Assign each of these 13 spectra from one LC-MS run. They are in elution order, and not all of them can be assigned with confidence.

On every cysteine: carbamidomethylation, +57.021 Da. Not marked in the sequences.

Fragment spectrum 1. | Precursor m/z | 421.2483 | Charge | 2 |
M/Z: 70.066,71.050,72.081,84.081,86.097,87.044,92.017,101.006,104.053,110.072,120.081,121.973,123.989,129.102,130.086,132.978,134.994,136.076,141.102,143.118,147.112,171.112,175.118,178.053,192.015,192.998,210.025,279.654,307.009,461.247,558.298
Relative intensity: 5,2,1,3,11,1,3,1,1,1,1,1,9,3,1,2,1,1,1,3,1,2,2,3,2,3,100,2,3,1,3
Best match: GIIPANTR - 0.98
Error: +0.4 ppm | Protein match: BBSome complex member BBS2 (Bbs2, Q9CWF6) | Measured neutral mass: 840.482 Da | Order not fixed by the main ion series: G1-I2, A5-T7
Peaks accounted for:
P immonium 70.066
L/I immonium 86.097
a2 143.118
b2 171.112
y1 175.118
y5 2+ 279.654
y4 461.247
y5 558.298

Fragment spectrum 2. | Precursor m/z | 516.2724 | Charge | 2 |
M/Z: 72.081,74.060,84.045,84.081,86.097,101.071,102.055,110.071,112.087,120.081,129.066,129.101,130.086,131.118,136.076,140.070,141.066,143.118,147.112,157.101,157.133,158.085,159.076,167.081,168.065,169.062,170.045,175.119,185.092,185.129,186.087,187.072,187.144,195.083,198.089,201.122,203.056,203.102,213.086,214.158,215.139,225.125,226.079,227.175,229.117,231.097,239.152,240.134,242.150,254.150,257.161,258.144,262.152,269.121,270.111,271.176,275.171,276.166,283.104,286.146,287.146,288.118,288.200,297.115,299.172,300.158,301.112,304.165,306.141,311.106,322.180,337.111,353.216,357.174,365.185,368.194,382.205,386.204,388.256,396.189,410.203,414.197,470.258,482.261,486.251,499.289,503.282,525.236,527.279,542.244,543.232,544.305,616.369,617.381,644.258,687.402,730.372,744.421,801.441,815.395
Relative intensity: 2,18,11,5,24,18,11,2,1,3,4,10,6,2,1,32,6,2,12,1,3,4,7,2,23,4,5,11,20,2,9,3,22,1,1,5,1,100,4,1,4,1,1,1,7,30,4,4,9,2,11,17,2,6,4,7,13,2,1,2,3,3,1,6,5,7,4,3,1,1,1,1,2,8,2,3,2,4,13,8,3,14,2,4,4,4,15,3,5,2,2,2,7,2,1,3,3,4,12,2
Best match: TEGGALDLQK - 0.99
Error: +0.7 ppm | Measured neutral mass: 1030.530 Da | Order not fixed by the main ion series: T1-E2
Peaks accounted for:
a1 74.060
E-H2O immonium 84.045
K-NH3 immonium 84.081
L/I immonium 86.097
Q immonium 101.071
E immonium 102.055
internal GA 129.066
y1-H2O 129.101
y1-NH3 130.086
y1 147.112
internal AL-CO 157.133
internal EG-CO 159.076
internal EG-H2O 169.062
internal AL 185.129
internal GGA 186.087
internal EG 187.072
internal LD-CO 201.122
a2 203.102
b2-H2O 213.086
internal LD 229.117
b2 231.097
internal LQ 242.150
y2-H2O 257.161
y2-NH3 258.144
b3-H2O 270.111
y2 275.171
b3 288.118
internal GGAL 299.172
internal ALD 300.158
internal DLQ 357.174
y3 388.256
internal LDLQ 470.258
y4-NH3 486.251
y4 503.282
y5 616.369
y6 687.402
y7 744.421
y8 801.441

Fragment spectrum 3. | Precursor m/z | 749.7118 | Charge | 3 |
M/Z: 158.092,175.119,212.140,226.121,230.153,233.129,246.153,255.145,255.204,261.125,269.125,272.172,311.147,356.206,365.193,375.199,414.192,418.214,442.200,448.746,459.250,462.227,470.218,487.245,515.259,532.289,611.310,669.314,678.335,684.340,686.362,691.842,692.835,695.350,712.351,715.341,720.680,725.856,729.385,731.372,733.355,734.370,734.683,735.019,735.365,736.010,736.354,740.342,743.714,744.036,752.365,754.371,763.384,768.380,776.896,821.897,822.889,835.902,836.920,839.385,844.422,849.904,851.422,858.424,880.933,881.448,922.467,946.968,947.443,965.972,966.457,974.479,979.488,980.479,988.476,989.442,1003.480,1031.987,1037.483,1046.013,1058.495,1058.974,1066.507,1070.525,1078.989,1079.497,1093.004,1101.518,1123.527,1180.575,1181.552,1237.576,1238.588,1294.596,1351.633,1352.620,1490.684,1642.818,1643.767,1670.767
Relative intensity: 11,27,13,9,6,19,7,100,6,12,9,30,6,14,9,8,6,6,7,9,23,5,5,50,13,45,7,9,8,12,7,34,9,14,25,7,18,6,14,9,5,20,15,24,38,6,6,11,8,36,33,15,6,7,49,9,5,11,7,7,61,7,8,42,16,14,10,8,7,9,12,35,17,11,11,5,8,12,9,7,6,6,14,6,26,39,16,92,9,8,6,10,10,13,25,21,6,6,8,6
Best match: LQNVEVNVGQNATFQCIAGGK - 0.70
Measured neutral mass: 2246.114 Da
Peaks accounted for:
y14 2+ 725.856
y7 733.355
prec-H2O 3+ 743.714
prec-NH3 3+ 744.036
y19 2+ 1003.480
y20-H2O 2+ 1058.495
y12 1294.596
y13 1351.633
b15 1642.818

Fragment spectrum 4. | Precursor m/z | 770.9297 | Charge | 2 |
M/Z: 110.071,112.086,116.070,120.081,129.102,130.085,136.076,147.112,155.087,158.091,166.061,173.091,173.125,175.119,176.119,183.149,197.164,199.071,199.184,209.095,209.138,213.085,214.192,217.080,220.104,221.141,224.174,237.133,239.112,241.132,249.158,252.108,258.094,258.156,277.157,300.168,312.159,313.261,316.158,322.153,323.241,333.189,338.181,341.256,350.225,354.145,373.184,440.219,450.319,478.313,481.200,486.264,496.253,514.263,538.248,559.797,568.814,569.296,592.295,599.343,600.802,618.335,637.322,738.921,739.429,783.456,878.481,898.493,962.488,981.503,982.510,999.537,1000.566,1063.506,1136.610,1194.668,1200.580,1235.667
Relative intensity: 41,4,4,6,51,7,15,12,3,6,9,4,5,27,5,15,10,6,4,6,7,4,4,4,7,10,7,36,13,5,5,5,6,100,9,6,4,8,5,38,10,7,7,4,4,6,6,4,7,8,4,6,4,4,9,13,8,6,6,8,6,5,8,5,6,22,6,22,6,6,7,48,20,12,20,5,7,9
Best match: KIVHTDALIIDM[+15.9949]R - 0.90
Error: +0.4 ppm | Protein match: Retinol-binding protein 3 (Rbp3, P49194) | Measured neutral mass: 1539.845 Da | Order not fixed by the main ion series: K1-V3, D6-D11
Peaks accounted for:
H immonium 110.071
R-NH3 immonium 112.086
y1-NH3 158.091
y1 175.119
a2 214.192
b2-H2O 224.174
y2-CH4SO 258.156
a3 313.261
y2 322.153
b3-H2O 323.241
b3 341.256
y3-CH4SO 373.184
a4 450.319
b4 478.313
y4-CH4SO 486.264
y10-NH3 2+ 592.295
y10 2+ 600.802
y8-CH4SO 898.493
y8 962.488
y10-CH4SO 1136.610
y11-CH4SO 1235.667

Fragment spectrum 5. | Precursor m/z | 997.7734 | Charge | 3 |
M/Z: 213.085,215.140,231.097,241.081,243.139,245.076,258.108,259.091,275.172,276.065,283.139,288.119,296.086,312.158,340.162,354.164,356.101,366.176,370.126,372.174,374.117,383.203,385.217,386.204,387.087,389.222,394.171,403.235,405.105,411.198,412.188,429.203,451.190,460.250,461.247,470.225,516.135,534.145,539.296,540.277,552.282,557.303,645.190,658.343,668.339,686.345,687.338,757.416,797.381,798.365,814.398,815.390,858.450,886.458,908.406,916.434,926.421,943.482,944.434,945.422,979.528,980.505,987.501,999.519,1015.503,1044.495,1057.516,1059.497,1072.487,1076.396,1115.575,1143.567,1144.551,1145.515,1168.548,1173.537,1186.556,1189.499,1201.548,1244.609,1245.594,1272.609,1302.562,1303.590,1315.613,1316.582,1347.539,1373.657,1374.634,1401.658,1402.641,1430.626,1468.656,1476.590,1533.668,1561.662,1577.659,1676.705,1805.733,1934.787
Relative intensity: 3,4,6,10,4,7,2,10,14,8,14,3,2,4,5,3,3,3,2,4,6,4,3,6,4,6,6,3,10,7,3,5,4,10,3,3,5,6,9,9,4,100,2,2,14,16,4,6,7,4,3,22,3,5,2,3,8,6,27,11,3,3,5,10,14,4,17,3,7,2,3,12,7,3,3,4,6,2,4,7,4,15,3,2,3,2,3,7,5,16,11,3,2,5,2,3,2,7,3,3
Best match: VTEGTIREEQEECDEELEEEPGQGAK - 0.99
Error: +1.6 ppm | Protein match: Band 4.1-like protein 2 (Epb41l2, O70318) | Measured neutral mass: 2990.298 Da | Order not fixed by the main ion series: V1-R7, G24-K26
Peaks accounted for:
internal TE-H2O 213.085
internal TI 215.140
internal TE 231.097
internal EE-H2O 241.081
internal DE 245.076
internal EQ 258.108
internal EE 259.091
y3 275.172
internal CD 276.065
internal PGQ 283.139
internal TEG 288.119
b3-H2O 312.158
internal PGQG 340.162
internal EEL-H2O 354.164
internal EEL 372.174
internal DEE 374.117
y4-H2O 385.217
y4-NH3 386.204
y4 403.235
internal ECD 405.105
internal PGQGA 411.198
y5 460.250
b5-H2O 470.225
y6-NH3 540.277
y6 557.303
y7-H2O 668.339
y7 686.345
b7 757.416
y8-H2O 797.381
y8-NH3 798.365
y8 815.390
b8 886.458
y9-H2O 926.421
y9 944.434
b9 1015.503
y10 1057.516
a10 1115.575
b10 1143.567
y11-H2O 1168.548
y11 1186.556
a11 1244.609
b11 1272.609
y12 1315.613
a12 1373.657
b12 1401.658
y13 1430.626
b13 1561.662
b14 1676.705
b15 1805.733
b16 1934.787

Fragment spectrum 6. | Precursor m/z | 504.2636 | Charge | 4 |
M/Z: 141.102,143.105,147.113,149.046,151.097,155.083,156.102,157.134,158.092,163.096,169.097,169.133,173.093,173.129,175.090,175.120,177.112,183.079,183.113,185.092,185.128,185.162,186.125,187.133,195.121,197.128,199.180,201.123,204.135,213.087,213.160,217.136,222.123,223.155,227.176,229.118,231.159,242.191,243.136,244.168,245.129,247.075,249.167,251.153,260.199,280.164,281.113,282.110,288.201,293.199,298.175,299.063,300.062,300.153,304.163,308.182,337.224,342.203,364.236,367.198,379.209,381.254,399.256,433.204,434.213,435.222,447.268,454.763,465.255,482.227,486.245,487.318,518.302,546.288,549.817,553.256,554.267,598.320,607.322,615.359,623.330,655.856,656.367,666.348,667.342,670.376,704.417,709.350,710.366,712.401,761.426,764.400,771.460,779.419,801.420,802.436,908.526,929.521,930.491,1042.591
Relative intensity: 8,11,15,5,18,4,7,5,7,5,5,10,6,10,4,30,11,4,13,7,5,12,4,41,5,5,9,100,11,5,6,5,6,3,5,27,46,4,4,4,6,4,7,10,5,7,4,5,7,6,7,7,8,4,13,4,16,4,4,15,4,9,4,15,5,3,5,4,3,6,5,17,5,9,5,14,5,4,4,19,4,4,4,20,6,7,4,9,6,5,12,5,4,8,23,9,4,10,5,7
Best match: DIEAMDPSILKGEPASGKR - 0.99
Error: +2.6 ppm | Protein match: Vesicle-fusing ATPase (Nsf, P46460) | Measured neutral mass: 2013.025 Da | Order not fixed by the main ion series: D1-I2, E3-D6, P7-I9, G12-E13, S16-K18
Peaks accounted for:
y1-NH3 158.092
y1 175.120
a2 201.123
b2 229.118
internal PSI-H2O 280.164
internal PSI 298.175
y6 2+ 308.182
y4 447.268
y9 2+ 465.255
y5 518.302
y6-NH3 598.320
b11 2+ 607.322
y6 615.359
y13 2+ 670.376
y8 801.420
y9 929.521
y10 1042.591

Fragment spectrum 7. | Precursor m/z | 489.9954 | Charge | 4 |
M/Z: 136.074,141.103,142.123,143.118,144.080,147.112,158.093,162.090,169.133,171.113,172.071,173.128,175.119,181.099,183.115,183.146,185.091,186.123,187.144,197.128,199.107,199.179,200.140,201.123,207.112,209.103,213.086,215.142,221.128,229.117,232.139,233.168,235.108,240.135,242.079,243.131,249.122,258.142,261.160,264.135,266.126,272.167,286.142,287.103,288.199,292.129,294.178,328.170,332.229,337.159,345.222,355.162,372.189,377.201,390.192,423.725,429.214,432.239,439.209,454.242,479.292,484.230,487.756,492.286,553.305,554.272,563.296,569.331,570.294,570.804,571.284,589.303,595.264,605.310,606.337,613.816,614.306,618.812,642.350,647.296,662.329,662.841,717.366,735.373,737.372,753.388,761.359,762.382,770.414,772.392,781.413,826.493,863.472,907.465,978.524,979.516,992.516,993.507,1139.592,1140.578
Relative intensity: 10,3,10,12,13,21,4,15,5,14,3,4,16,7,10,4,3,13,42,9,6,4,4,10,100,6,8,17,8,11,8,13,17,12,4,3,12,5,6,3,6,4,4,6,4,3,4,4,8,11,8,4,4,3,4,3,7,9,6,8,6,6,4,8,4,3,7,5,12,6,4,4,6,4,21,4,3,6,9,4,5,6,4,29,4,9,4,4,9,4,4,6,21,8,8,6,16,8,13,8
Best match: SFLDGNPTFAHQYFGKK - 0.99
Error: -0.3 ppm | Protein match: Rod cGMP-specific 3',5'-cyclic phosphodiesterase subunit beta (Pde6b, P23440) | Measured neutral mass: 1955.952 Da | Order not fixed by the main ion series: S1-F2, L3-P7, G15-K16
Peaks accounted for:
Y immonium 136.074
y1 147.112
a2 207.112
b2 235.108
y3 332.229
internal AHQ 337.159
y6-NH3 2+ 377.201
y7 2+ 454.242
y4 479.292
internal FAHQ 484.230
internal PTFAH 554.272
y9 2+ 563.296
y10-NH3 2+ 605.310
y10 2+ 613.816
y5 642.350
y6-NH3 753.388
y6 770.414
y7 907.465
y8 978.524
Likely also present: ITIFEKENFIGR [z=3] - y1 175.119, y2 232.139, y3 345.222, y5 606.337, y6 735.373, y7 863.472, y8 992.516

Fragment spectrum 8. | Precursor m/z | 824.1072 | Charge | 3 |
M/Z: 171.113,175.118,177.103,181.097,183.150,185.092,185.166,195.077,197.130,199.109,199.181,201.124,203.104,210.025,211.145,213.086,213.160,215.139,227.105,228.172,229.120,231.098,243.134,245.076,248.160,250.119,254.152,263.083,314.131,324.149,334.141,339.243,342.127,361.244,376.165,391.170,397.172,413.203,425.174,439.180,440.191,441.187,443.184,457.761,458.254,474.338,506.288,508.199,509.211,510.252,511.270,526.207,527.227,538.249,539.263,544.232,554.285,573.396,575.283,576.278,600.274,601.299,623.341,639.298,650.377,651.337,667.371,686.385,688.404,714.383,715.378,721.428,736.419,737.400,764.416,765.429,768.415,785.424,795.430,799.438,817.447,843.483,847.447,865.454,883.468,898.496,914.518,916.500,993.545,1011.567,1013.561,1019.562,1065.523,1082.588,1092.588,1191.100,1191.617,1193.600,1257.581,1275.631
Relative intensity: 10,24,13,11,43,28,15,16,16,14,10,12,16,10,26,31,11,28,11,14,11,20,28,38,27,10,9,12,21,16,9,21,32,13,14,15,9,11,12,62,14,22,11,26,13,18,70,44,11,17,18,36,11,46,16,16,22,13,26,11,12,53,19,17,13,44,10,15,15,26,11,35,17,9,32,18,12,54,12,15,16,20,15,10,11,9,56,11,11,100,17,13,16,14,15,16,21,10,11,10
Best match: ETETTLPIKM[+15.9949]DLAPPEDVLLTK - 0.90
Error: +3.0 ppm | Protein match: Microtubule-associated protein 4 (Map4, P27546) | Measured neutral mass: 2469.300 Da | Order not fixed by the main ion series: E1-T2, E3-L6, P7-K9, M10-D11, L12-A13, P15-D17, V18-L19, T21-K22
Peaks accounted for:
a2 203.104
b2-H2O 213.086
b2 231.098
y2 248.160
b3-H2O 342.127
y3 361.244
internal PPED 439.180
b4-H2O 443.184
y8 2+ 457.761
y9 2+ 506.288
internal PPEDV 538.249
b5-H2O 544.232
internal PEDVL 554.285
y5 573.396
internal PIKM[+15.9949]D 601.299
internal PPEDVL 651.337
internal PIKM[+15.9949]DL 714.383
y16 2+ 898.496
y8 914.518
y9 1011.567
b9 1013.561
b11 1275.631

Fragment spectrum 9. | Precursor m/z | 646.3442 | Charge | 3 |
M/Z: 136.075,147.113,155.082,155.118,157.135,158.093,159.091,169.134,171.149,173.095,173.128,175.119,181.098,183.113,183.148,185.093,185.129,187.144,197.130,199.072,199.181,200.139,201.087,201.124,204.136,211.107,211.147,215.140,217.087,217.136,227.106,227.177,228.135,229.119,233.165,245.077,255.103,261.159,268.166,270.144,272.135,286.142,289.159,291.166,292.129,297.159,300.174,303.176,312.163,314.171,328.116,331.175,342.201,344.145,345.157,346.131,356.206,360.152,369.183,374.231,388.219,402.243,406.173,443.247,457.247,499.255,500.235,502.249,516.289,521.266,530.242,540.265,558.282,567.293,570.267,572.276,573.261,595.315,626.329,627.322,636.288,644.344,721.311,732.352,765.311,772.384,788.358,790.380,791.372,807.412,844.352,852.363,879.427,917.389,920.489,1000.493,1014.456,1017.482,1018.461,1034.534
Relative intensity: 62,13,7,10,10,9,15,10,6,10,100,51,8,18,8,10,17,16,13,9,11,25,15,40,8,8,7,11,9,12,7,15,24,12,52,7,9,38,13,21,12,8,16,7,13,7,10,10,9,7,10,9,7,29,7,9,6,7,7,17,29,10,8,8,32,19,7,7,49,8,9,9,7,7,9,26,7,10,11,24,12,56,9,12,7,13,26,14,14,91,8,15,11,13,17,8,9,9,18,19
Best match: FLLAEESLNIYQNLNR - 0.99
Error: +2.8 ppm | Protein match: Rod cGMP-specific 3',5'-cyclic phosphodiesterase subunit beta (Pde6b, P23440) | Measured neutral mass: 1936.011 Da | Order not fixed by the main ion series: F1-L2, L3-L8
Peaks accounted for:
Y immonium 136.075
y1-NH3 158.093
y1 175.119
a2 233.165
b2 261.159
y2-NH3 272.135
y2 289.159
internal LAE 314.171
y3 402.243
internal YQN 406.173
y4-NH3 499.255
y4 516.289
y5-NH3 627.322
y5 644.344
b7-H2O 772.384
y6-NH3 790.380
y6 807.412
y7 920.489
b9-NH3 1000.493
y8 1034.534

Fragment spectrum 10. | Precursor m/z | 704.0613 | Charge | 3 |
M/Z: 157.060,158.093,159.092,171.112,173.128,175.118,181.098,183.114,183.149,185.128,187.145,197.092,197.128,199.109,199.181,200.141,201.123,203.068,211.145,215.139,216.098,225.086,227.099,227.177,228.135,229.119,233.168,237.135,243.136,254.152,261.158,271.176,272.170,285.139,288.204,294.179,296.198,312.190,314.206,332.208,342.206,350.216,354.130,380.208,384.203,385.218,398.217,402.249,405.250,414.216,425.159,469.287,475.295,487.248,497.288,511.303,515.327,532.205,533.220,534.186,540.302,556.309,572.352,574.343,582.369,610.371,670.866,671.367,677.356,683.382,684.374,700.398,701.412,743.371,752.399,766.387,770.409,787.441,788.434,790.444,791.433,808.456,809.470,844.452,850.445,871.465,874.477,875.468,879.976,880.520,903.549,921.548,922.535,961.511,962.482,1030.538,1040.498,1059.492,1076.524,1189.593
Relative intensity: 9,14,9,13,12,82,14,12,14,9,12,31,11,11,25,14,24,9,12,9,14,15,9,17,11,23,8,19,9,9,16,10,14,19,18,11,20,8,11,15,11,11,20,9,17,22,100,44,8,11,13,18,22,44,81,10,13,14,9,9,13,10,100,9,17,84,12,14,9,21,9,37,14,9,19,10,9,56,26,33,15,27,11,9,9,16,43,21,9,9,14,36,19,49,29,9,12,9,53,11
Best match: LFHVLPTLLDSSSQGINLR - 0.99
Error: +1.8 ppm | Protein match: Retinal-specific phospholipid-transporting ATPase ABCA4 (Abca4, O35600) | Measured neutral mass: 2109.162 Da | Order not fixed by the main ion series: L1-F2, P6-T7
Peaks accounted for:
y1-NH3 158.093
internal GI 171.112
y1 175.118
internal PT-H2O 181.098
internal LP-CO 183.149
internal TL-CO 187.145
internal TL-H2O 197.128
internal PT 199.109
internal LL-CO 199.181
internal LD-CO 201.123
internal LP 211.145
internal TL 215.139
internal SQ 216.098
internal LL 227.177
internal IN 228.135
internal LD 229.119
a2 233.168
internal HV 237.135
b2 261.158
y2-NH3 271.176
y2 288.204
internal LPT-H2O 294.179
internal LPT 312.190
internal HVL 350.216
b3-H2O 380.208
internal FHV 384.203
y3-NH3 385.218
b3 398.217
y3 402.249
b4 497.288
y4 515.327
internal PTLLD 540.302
y5 572.352
b5 610.371
y6-NH3 683.382
y6 700.398
y7-NH3 770.409
y7 787.441
b7 808.456
y8 874.477
b8-H2O 903.549
b8 921.548
y9 961.511
y10-NH3 1059.492
y10 1076.524

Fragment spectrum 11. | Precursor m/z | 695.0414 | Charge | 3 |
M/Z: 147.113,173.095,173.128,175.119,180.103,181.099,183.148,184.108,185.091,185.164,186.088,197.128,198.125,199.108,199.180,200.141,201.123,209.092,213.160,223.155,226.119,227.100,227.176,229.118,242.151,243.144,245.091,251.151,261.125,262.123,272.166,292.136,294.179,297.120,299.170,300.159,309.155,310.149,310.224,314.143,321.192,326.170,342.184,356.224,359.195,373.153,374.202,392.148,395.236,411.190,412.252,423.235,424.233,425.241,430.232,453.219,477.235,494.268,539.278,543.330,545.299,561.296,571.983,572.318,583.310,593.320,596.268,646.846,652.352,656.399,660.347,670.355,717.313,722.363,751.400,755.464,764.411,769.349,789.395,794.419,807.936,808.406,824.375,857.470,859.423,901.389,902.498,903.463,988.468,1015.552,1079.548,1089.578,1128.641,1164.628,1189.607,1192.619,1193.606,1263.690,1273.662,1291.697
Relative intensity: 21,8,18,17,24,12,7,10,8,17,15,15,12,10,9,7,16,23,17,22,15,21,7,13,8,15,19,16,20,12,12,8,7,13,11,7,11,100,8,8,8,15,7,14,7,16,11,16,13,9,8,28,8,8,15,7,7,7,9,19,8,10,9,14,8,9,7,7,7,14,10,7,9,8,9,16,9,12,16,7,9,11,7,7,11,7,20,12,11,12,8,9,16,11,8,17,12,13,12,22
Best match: NKLQGQLLSIEHEVEAFK - 0.90
Error: -4.1 ppm | Protein match: Dynamin-3 (Dnm3, Q8BZ98) | Measured neutral mass: 2082.102 Da | Order not fixed by the main ion series: N1-K2, Q4-I10, E15-A16
Peaks accounted for:
y1 147.113
b2-NH3 226.119
b2 243.144
y2 294.179
b3 356.224
y4-NH3 477.235
y4 494.268
y5 593.320
y6 722.363
y7 859.423
y8 988.468

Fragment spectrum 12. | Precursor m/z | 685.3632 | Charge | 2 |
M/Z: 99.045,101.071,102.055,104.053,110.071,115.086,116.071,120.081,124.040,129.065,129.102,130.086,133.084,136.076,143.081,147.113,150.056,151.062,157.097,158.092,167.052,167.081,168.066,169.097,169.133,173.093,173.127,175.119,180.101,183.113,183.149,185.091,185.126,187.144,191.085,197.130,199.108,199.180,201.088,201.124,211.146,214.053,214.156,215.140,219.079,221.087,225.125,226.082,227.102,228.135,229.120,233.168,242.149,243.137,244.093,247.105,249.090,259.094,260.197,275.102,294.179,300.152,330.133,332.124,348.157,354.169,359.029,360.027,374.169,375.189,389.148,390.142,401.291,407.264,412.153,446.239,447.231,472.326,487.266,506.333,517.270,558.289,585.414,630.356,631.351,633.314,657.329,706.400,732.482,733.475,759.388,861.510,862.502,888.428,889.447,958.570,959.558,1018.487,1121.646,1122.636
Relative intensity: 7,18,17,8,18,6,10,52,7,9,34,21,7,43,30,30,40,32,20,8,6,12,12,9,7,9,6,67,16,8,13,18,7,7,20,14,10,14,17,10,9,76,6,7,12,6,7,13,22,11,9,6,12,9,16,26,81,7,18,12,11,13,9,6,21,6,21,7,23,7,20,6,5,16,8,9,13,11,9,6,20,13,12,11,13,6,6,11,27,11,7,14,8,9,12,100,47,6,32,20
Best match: TM[+15.9949]YPEFLALLR - 0.99
Error: +0.5 ppm | Protein match: Isoform 2 of C-terminal-binding protein 2 (Ctbp2, P56546-2) | Measured neutral mass: 1368.712 Da | Order not fixed by the main ion series: T1-M2
Peaks accounted for:
E immonium 102.055
M immonium 104.053
F immonium 120.081
Y immonium 136.076
y1-NH3 158.092
y1 175.119
b2-CH4SO 185.091
b2 249.090
b3-CH4SO 348.157
internal PEF 374.169
y3 401.291
b3 412.153
y4 472.326
internal PEFLA 558.289
y5 585.414
y6 732.482
y7 861.510
y8 958.570
y9 1121.646

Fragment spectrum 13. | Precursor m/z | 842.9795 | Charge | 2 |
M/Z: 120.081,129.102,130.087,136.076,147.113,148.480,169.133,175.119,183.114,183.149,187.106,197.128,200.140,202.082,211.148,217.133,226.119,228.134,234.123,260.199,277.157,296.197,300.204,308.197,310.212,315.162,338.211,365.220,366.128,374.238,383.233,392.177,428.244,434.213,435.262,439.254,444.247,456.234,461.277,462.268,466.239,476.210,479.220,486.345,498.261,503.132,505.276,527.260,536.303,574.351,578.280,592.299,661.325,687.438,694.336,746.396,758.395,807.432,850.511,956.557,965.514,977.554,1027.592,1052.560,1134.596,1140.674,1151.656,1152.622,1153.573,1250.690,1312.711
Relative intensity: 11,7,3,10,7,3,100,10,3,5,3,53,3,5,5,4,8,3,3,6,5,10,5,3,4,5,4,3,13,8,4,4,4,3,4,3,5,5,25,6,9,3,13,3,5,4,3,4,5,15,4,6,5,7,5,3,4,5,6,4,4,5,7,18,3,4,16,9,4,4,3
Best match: [-17.0265]-QLIPVVSDYLLSNLK - 0.99
Error: -0.2 ppm | Protein match: Huntingtin (Htt, P42859) | Measured neutral mass: 1683.944 Da | Order not fixed by the main ion series: Q1-I3
Peaks accounted for:
y1-H2O 129.102
y1-NH3 130.087
Y immonium 136.076
y1 147.113
a2 197.128
y2 260.199
internal PVV 296.197
a3 310.212
b3 338.211
internal SDY 366.128
y3 374.238
b4 435.262
y4-NH3 444.247
y4 461.277
y5 574.351
y6 687.438
y7 850.511
y8 965.514
y9 1052.560
y10-NH3 1134.596
y11 1250.690

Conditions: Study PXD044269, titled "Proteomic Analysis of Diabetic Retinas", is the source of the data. Organism(s): Mus musculus. Protease for the digest: trypsin. Mass spectrometer LTQ Orbitrap Velos, fragmentation HCD.